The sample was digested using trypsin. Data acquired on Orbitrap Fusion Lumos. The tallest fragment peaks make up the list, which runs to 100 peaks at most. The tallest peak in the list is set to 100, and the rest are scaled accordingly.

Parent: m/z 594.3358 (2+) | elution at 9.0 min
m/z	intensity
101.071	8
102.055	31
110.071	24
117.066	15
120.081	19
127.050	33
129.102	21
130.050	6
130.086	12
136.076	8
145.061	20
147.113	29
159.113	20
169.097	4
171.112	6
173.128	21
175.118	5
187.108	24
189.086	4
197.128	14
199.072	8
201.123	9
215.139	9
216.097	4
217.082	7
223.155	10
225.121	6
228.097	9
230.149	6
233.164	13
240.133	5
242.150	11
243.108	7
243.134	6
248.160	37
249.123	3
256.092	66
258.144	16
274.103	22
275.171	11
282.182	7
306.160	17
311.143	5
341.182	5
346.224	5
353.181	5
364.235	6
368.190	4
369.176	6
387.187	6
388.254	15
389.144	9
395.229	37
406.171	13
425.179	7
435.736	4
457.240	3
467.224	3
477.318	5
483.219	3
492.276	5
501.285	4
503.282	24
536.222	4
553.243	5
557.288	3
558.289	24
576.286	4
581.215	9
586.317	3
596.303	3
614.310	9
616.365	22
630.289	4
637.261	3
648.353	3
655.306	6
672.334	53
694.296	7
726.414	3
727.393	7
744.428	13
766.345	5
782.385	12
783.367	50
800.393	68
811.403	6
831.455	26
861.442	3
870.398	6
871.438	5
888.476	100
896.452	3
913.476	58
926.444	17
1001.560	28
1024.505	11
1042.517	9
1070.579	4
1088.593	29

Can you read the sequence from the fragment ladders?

The precursor has m/z 594.3358 and charge 2+, which gives a neutral mass of 1186.657 Da.

y series read C-terminus first; origin at water plus a proton (19.018):
y1 147.113: +128.095 = K
y2 275.171: +128.058 = Q
y3 388.254: +113.083 = L/I
y4 503.282: +115.028 = D
y5 616.365: +113.083 = L/I
y6 744.428: +128.063 = Q
y7 831.455: +87.027 = S
y8 888.476: +57.021 = G
y9 1001.560: +113.084 = L/I
y10 1088.593: +87.033 = S
MH+ - last y ion: 99.07 = V

Match = VSLGSQIDLQK, mass (calc.) = 1186.656 Da. Caveat: nothing in these steps tells L from I.

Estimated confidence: confident
Annotated peaks:
* 888.48 = y8
* 147.11 = y1
* 1088.59 = y10
* 1001.56 = y9
* 831.46 = y7
* 503.28 = y4
* 187.11 = b2
* 616.37 = y5
* 129.10 = y1-H2O
* 159.11 = a2
* 258.14 = y2-NH3
* 388.25 = y3
* 744.43 = y6
* 130.09 = y1-NH3
* 275.17 = y2
* 101.07 = imm(Q)
* 727.39 = y6-NH3
* 282.18 = b3-H2O
* 492.28 = y9-H2O²⁺
* 1070.58 = y10-H2O
* 501.29 = y9²⁺
* 435.74 = y8-H2O²⁺
* 169.10 = b2-H2O
* 726.41 = y6-H2O